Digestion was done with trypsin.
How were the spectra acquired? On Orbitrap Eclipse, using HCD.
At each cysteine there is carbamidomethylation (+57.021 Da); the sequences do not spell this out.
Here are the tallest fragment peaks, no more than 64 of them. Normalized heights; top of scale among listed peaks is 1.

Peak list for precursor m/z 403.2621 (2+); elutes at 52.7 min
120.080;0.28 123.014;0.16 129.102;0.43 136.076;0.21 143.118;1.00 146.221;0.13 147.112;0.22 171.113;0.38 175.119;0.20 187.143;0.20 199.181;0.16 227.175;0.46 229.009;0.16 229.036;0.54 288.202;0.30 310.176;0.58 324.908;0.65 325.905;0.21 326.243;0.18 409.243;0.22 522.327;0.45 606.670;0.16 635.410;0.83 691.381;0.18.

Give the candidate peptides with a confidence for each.
AVILVYK, very high, 99%

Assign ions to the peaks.
129.102: y1-H2O
136.076: imm(Y)
143.118: a2
147.112: y1
171.113: b2
199.181: int. IL-CO
227.175: int. IL
310.176: y2
326.243: int. VIL
409.243: y3
522.327: y4
635.410: y5

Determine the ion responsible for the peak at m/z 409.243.
m/z 409.243 = y3; the last 3 residues (VYK), charge 1+.

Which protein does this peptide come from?
Rho guanine nucleotide exchange factor TIAM2 (TIAM2, Q8IVF5), residues 1358 to 1364.